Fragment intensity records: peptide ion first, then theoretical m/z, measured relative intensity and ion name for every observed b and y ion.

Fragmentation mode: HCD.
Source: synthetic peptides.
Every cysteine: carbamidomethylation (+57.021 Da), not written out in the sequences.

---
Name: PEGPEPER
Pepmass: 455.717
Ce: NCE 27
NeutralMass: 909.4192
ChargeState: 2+
mass: [175.1190, 227.1026, 284.1241, 314.1585, 342.6692, 401.2143, 510.2195, 530.2569, 627.3097, 684.3311, 736.3148, 813.3737]
intensity: [60, 430, 130, 30, 20, 160, 40, 20, 150, 999, 30, 410]
label: ["y1+", "b2+", "b3+", "y5++", "y6++", "y3+", "b5+", "y4+", "y5+", "y6+", "b7+", "y7+"]

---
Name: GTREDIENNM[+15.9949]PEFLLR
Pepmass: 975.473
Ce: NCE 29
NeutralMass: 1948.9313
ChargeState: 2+
mass: [175.1190, 548.3555, 559.2471, 774.4509, 801.3737, 1391.6987]
intensity: [666, 333, 999, 333, 333, 166]
label: ["y1+", "y4+", "b5+", "y6+", "b7+", "y11+"]

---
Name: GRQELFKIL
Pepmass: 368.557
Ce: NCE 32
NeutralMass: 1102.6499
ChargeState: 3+
mass: [132.1019, 214.1299, 236.1192, 245.1860, 342.1884, 373.2809, 471.2310, 486.7849, 520.3494, 584.3151, 731.3835, 859.4785]
intensity: [110, 430, 30, 100, 450, 180, 999, 50, 120, 90, 110, 60]
label: ["y1+", "b2+", "b4++", "y2+", "b3+", "y3+", "b4+", "b8++", "y4+", "b5+", "b6+", "b7+"]

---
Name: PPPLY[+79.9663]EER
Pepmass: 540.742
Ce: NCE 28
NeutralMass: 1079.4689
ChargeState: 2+
mass: [175.1190, 195.1128, 304.1616, 443.6890, 492.2153, 676.2338, 777.3219, 789.3179, 886.3706, 906.3645, 983.4234]
intensity: [40, 50, 70, 300, 999, 30, 40, 40, 430, 20, 150]
label: ["y1+", "b2+", "y2+", "y6++", "y7++", "y4+", "b6+", "y5+", "y6+", "b7+", "y7+"]

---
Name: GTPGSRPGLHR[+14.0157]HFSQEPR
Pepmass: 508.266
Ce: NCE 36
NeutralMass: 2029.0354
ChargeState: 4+
mass: [159.0764, 175.1190, 272.1717, 401.2143, 403.2075, 450.7198, 492.2603, 529.2729, 573.3046, 586.9643, 592.3118, 604.3076, 616.3049, 619.3152, 624.6627, 689.3604, 737.8867, 763.3734, 879.9427, 900.4323]
intensity: [130, 90, 649, 20, 20, 50, 50, 40, 110, 50, 999, 50, 60, 80, 839, 20, 220, 70, 20, 90]
label: ["b2+", "y1+", "y2+", "y3+", "y9+++", "y7++", "y12+++", "y4+", "y14+++", "b16+++", "y15+++", "y9++", "y5+", "b17+++", "y16+++", "y11++", "y12++", "y6+", "b16++", "y7+"]

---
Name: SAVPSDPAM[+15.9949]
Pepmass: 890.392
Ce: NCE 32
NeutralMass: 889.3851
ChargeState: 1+
mass: [159.0764, 166.0532, 237.0903, 258.1448, 334.1431, 442.2296, 449.1701, 536.2021, 633.2549, 732.3232]
intensity: [20, 160, 140, 30, 999, 20, 140, 20, 430, 30]
label: ["b2+", "y1+", "y2+", "b3+", "y3+", "b5+", "y4+", "y5+", "y6+", "y7+"]

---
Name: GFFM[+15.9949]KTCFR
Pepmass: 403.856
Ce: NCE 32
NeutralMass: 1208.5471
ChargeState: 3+
mass: [175.1190, 205.0972, 322.1874, 356.1840, 429.7017, 482.2180, 503.2359, 583.2657, 711.3607, 858.3961]
intensity: [160, 120, 130, 200, 340, 300, 210, 989, 999, 40]
label: ["y1+", "b2+", "y2+", "y5++", "y6++", "y3+", "y7++", "y4+", "y5+", "y6+"]

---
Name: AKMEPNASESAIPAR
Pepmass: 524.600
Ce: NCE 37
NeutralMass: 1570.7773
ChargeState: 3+
mass: [172.1080, 175.1190, 200.1394, 246.1561, 331.1798, 336.1627, 343.2088, 371.6812, 456.2929, 460.2224, 527.3300, 557.2752, 614.3621, 671.3181, 742.3552, 743.4046, 829.3873, 830.4366, 901.4738, 958.4299, 1116.4990]
intensity: [80, 280, 90, 60, 30, 10, 999, 30, 370, 140, 320, 50, 709, 140, 90, 280, 40, 120, 40, 30, 40]
label: ["y3++", "y1+", "b2+", "y2+", "b3+", "b6++", "y3+", "b7++", "y4+", "b4+", "y5+", "b5+", "y6+", "b6+", "b7+", "y7+", "b8+", "y8+", "y9+", "b9+", "b11+"]

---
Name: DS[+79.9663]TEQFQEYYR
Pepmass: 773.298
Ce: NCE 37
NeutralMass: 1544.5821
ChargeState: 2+
mass: [175.1190, 338.1823, 501.2456, 630.2882, 758.3468, 905.4152, 1033.4738, 1162.5164]
intensity: [529, 340, 420, 460, 659, 999, 609, 310]
label: ["y1+", "y2+", "y3+", "y4+", "y5+", "y6+", "y7+", "y8+"]

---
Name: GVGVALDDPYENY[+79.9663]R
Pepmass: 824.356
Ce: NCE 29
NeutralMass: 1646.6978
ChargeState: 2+
mass: [157.0972, 175.1190, 214.1186, 313.1870, 384.2242, 497.3082, 518.6922, 612.3351, 632.7477, 668.2663, 717.8005, 727.3621, 921.3502, 1036.3772, 1151.4041, 1264.4882, 1335.5253, 1491.6151]
intensity: [90, 70, 220, 140, 140, 30, 30, 20, 30, 60, 20, 30, 999, 350, 539, 410, 490, 30]
label: ["b2+", "y1+", "b3+", "b4+", "b5+", "b6+", "y7++", "b7+", "y9++", "y10++", "y11++", "b8+", "y6+", "y7+", "y8+", "y9+", "y10+", "y12+"]

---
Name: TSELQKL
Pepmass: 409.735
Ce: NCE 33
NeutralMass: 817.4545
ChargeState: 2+
mass: [132.1019, 189.0870, 260.1969, 318.1296, 344.1872, 388.2554, 431.2137, 501.3395, 630.3821, 717.4141]
intensity: [463, 649, 999, 113, 21, 247, 62, 381, 360, 381]
label: ["y1+", "b2+", "y2+", "b3+", "b6++", "y3+", "b4+", "y4+", "y5+", "y6+"]